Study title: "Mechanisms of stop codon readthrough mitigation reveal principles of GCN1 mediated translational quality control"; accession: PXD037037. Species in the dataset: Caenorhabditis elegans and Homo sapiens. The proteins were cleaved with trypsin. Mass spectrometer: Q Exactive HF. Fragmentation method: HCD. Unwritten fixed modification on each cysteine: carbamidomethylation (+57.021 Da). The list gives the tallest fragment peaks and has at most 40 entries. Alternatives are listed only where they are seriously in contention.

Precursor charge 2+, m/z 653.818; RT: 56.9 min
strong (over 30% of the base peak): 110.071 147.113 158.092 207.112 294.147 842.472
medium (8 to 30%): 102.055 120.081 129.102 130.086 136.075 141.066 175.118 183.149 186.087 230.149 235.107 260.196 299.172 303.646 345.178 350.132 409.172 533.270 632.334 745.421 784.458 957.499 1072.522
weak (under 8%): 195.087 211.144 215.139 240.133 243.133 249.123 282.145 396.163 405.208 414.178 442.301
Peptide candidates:
1) SFDDPIVQTER	confident
Elemental formula: C56H87N15O21
Share of listed intensity explained: 52%
Backbone bonds with an ion: 8 of 10
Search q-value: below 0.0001
Source protein: Heat shock 70 kDa protein 4L (HSPA4L, O95757)
Taxon: Homo sapiens
Neutral mass: 1305.621 Da
Order taken from the database: S1-F2, T9-E10
What each peak is: Imm-E at 102.055, Imm-F at 120.081, y1-NH3 at 158.092, y1 at 175.118, internal-PI-CO at 183.149, a2 at 207.112, internal-PI at 211.144, b2 at 235.107, b3 at 350.132, y3 at 405.208, y4 at 533.270, y5 at 632.334, y6 at 745.421, y7 at 842.472, y8 at 957.499, y9 at 1072.522